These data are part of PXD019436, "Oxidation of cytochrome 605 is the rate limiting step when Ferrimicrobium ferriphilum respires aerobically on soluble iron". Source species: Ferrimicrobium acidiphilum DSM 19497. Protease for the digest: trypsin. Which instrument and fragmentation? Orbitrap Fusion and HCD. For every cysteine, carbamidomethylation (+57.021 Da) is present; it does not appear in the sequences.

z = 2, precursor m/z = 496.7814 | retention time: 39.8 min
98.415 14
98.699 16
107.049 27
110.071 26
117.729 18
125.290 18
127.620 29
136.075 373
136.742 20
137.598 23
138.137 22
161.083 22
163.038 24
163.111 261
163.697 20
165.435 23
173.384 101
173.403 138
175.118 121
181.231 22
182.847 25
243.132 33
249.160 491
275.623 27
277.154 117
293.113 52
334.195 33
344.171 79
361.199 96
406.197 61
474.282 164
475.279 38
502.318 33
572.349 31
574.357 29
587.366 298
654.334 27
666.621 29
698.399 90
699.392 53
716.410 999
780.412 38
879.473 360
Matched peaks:
m/z 175.118: y1 +R
m/z 361.199: y2 +W
m/z 474.282: y3 +I
m/z 587.366: y4 +L
m/z 716.410: y5 +E
m/z 879.473: y6 +Y
m/z 277.154: b2 +LY
m/z 406.197: b3 +E
m/z 344.171: y2-17
m/z 698.399: y5-18
m/z 249.160: a2
m/z 243.132: internal-EL
m/z 293.113: internal-YE
m/z 136.075: immonium Y
Assignment: LYELIWR - 99%
Elemental formula: C49H73N11O11; Precursor mass error: -0.9 ppm; Share of listed intensity explained: 74%; Backbone bonds with an ion: 6 of 6; Protein match: DNA topoisomerase 1 (topA, A0A0D8FUM1); Position in protein: 399-405; Organism: Ferrimicrobium acidiphilum; Order not fixed by the main ion series: none